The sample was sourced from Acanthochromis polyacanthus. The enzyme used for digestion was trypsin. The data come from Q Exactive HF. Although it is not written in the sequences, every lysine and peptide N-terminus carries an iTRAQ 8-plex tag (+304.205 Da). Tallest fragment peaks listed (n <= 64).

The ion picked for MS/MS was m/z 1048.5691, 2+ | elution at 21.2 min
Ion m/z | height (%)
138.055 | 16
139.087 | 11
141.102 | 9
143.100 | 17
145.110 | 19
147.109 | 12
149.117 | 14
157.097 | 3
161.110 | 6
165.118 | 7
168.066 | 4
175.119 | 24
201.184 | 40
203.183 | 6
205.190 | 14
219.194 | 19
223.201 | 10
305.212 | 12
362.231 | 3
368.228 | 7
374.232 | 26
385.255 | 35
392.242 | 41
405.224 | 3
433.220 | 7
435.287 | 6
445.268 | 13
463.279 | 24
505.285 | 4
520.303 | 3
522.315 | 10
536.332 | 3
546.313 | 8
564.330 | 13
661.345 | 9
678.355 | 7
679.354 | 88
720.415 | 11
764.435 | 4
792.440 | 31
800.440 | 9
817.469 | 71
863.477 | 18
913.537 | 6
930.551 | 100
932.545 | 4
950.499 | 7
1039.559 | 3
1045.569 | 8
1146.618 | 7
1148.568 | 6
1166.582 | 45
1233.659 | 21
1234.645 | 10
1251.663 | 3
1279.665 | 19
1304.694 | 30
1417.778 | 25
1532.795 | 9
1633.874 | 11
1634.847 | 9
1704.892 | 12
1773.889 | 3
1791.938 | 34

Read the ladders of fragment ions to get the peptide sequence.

Precursor record: m/z 1048.5691 | charge 2+ | neutral mass 2095.124 Da.

The y ladder begins at 19.018 (water plus a proton) and is read from the C-terminus:
y1 175.119: +156.101 = R
y3 385.255: +210.136 = perhaps L/I + P (order unknown)
y4 522.315: +137.060 = H
y6 720.415: +198.100 = perhaps P + T (order unknown)
y7 817.469: +97.054 = P
y8 930.551: +113.082 = L/I
y9 1045.569: +115.018 = D
y10 1146.618: +101.049 = T
y11 1233.659: +87.041 = S
y12 1304.694: +71.035 = A
y13 1417.778: +113.084 = L/I
y14 1532.795: +115.017 = D
y16 1704.892: +172.097 = perhaps A + T (order unknown)
Spacing between the final y ion and MH+: 391.24 = S with the terminal +304.21

Series: b; read from: N-terminus; start: a proton (1.007):
b1 392.242: +391.235 = S with the terminal +304.21
b2 463.279: +71.037 = A
b3 564.330: +101.051 = T
b4 679.354: +115.024 = D
b5 792.440: +113.086 = L/I
b6 863.477: +71.037 = A
b ion 1166.582: +303.105 = a stretch that the mass alone does not identify
b ion 1279.665: +113.083 = L/I

Sequence with mass gaps: SATDLASTDLP[198.100 Da]H[210.136 Da]R. L stands for leucine or isoleucine, which have the same mass.

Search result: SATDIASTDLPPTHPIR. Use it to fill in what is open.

PT weighs 198.100, for the gap of 198.100.
PI weighs 210.137, for the gap of 210.136.
Peptide mass: 2095.122 Da (calculated).

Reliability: 0.99
Peak assignments:
175.119 y(1)
305.212 cleaved tag
368.228 y(3)-NH3
385.255 y(3)
392.242 b(1)
433.220 int. PPTH
435.287 a(2)
445.268 b(2)-H2O
463.279 b(2)
505.285 y(4)-NH3
522.315 y(4)
536.332 a(3)
546.313 b(3)-H2O
564.330 b(3)
661.345 b(4)-H2O
679.354 b(4)
720.415 y(6)
792.440 b(5)
800.440 y(7)-NH3
817.469 y(7)
863.477 b(6)
930.551 y(8)
1039.559 precursor-H2O++
1045.569 y(9)
1146.618 y(10)
1148.568 b(9)-H2O
1166.582 b(9)
1233.659 y(11)
1279.665 b(10)
1304.694 y(12)
1417.778 y(13)
1532.795 y(14)
1704.892 y(16)